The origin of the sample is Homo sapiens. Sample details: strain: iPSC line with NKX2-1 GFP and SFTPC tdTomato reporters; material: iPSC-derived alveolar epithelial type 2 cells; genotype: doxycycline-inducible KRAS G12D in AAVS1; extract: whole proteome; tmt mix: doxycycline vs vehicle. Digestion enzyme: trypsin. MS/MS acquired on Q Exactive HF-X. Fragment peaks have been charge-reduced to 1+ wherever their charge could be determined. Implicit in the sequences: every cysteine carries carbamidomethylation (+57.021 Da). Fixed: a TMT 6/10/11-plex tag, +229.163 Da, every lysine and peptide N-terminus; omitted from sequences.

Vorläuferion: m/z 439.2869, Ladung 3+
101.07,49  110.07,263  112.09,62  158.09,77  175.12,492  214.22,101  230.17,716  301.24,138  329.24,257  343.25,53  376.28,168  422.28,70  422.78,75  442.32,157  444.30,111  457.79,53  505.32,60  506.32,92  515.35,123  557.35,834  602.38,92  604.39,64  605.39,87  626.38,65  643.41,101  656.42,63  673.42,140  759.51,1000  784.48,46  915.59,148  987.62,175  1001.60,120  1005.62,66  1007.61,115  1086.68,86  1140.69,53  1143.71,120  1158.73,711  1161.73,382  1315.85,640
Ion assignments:
  175.12 y1 +R
  759.51 y4 +VQK
  987.62 y6 +LD
  329.24 b1 +V
  442.32 b2 +L
  557.35 b3 +D
  656.42 b4 +V
  784.48 b5 +Q
  158.09 y1-NH3
  515.35 y2-NH3
  643.41 y3-NH3
  301.24 a1
  1315.85 precursor
  101.07 imm(Q)
  112.09 imm(R-NH3)
  230.17 whole tag
Peptide candidates:
#1 VLDVQKR - 99%
Chemical formula: C53[13C]8H108N14[15N]2O15
Mass error: -0.0 ppm
Bonds covered: 6 of 6
Measured neutral mass: 1314.839 Da
Residues the ladder does not order: none